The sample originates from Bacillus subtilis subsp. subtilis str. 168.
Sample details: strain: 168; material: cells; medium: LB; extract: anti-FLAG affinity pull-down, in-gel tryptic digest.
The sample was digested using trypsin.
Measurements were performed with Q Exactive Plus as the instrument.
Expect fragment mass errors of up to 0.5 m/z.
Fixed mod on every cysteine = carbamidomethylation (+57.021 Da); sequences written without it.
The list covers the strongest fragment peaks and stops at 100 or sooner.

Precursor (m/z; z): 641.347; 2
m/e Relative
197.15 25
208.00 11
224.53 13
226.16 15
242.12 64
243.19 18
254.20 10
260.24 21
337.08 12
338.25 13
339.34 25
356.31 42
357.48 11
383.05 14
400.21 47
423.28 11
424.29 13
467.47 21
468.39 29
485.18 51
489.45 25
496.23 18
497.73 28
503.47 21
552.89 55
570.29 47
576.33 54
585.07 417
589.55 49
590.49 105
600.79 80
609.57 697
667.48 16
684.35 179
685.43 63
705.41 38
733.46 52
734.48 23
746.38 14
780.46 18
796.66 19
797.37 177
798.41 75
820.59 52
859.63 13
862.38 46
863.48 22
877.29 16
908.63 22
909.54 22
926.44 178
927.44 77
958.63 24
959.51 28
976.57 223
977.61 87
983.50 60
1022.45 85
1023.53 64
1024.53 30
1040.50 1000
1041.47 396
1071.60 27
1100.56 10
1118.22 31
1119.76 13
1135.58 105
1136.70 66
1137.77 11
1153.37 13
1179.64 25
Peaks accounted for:
y2: 260.24
y4: 570.29
y5: 684.35
y6: 797.37
y7: 926.44
y8: 1040.50
y9^2: 585.07
b3: 356.31
b4: 485.18
b8: 1022.45
b9: 1135.58
b3 isotope: 357.48
y5 isotope: 685.43
y6 isotope: 798.41
y7 isotope: 927.44
y8 isotope: 1041.47
b9 isotope: 1136.70
Proposed sequence: IKNEINM[Oxidation]YIK (99%)
Mods: oxidation on M7 | Molecular formula: C57H96N14O17S | Monoisotopic mass: 1280.6799 Da | Share of listed intensity explained: 55% | Backbone bonds with an ion: 8 of 9 | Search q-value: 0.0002 | Protein: DNA integrity scanning protein DisA (disA, P37573) | Residues: 204-213 | Protein's organism: Bacillus subtilis | Precursor neutral mass: 1280.679 Da